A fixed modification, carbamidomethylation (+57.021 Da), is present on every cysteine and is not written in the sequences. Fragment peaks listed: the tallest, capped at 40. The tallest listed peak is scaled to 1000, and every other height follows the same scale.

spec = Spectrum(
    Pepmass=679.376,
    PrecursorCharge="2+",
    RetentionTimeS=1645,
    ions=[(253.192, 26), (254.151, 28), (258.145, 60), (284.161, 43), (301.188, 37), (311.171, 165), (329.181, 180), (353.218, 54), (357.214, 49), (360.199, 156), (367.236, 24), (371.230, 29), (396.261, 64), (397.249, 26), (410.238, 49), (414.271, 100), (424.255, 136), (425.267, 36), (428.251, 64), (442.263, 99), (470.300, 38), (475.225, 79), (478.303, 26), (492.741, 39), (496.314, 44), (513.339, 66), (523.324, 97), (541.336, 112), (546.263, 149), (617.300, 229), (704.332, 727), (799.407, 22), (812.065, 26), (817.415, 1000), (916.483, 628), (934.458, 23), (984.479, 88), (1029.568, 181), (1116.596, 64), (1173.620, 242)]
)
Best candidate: ALGSLVLSAADANR
Assignment confidence: 0.99
Mods: none
Formula: C57H100N18O20
Bonds covered: 10 of 13
From protein: Methylenetetrahydrofolate--tRNA-(uracil-5-)-methyltransferase TrmFO (trmFO, Q9S449)
Order not shown by the fragments: A1-L2, A12-R14
Matched peaks:
  258.145 int LGS
  301.188 a4
  311.171 b4-H2O
  329.181 b4
  357.214 int GSLV
  360.199 y3
  371.230 int LGSL
  414.271 a5
  424.255 b5-H2O
  442.263 b5
  475.225 y4
  513.339 a6
  523.324 b6-H2O
  541.336 b6
  546.263 y5
  617.300 y6
  704.332 y7
  799.407 y8-H2O
  817.415 y8
  916.483 y9
  1029.568 y10
  1116.596 y11
  1173.620 y12

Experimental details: The specimen is from Myxococcus xanthus. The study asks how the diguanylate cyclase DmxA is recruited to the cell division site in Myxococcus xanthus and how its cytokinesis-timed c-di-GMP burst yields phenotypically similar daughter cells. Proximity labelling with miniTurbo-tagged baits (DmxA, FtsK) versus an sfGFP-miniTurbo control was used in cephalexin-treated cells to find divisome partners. Sample conditions: material: cells; treatment: biotin 100 µM and cephalexin 35 µg/ml; time: 4 h; medium: 1% CTT liquid medium; extract: streptavidin enrichment of biotinylated proteins, on-bead tryptic digest. Proteins were proteolysed with trypsin. The instrument was Orbitrap Exploris 480, and the fragmentation method was HCD.